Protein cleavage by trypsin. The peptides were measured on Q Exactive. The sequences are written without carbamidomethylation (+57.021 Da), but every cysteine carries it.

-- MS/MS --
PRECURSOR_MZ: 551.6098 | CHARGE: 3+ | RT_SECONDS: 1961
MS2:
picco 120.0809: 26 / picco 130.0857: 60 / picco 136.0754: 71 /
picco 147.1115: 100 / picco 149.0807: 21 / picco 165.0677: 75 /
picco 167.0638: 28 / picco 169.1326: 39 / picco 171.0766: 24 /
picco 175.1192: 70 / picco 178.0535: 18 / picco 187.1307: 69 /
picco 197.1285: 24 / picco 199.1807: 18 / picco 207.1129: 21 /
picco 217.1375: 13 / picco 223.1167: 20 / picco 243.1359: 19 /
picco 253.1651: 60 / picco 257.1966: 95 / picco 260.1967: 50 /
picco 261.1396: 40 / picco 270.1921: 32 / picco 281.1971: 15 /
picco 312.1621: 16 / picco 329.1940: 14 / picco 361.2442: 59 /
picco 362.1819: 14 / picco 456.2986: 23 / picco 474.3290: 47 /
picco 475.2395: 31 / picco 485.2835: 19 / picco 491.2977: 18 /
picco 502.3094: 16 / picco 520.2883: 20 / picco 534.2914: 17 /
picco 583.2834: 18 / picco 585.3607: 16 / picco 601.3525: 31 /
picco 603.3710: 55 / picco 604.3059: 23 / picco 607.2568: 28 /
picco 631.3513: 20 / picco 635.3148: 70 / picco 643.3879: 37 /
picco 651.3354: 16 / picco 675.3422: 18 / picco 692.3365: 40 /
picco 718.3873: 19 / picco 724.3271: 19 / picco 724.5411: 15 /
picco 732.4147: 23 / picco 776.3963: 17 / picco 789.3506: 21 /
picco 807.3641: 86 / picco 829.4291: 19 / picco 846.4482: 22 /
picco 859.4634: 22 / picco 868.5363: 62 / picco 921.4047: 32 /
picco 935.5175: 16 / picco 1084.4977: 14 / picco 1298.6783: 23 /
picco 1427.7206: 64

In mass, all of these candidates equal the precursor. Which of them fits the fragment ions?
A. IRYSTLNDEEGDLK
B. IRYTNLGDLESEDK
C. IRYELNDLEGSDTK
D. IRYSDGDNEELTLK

IRYSDGDNEELTLK (D).

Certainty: very strong, 99%
Fragment ions:
mz,ion
147.1115,y1
260.1967,y2
361.2442,y3
474.3290,y4
603.3710,y5
732.4147,y6
846.4482,y7
270.1921,b2
520.2883,b4
635.3148,b5
692.3365,b6
807.3641,b7
921.4047,b8
130.0857,y1-NH3
585.3607,y5-H2O
829.4291,y7-NH3
253.1651,b2-NH3
789.3506,b7-H2O
243.1359,int(EL)
136.0754,immonium Y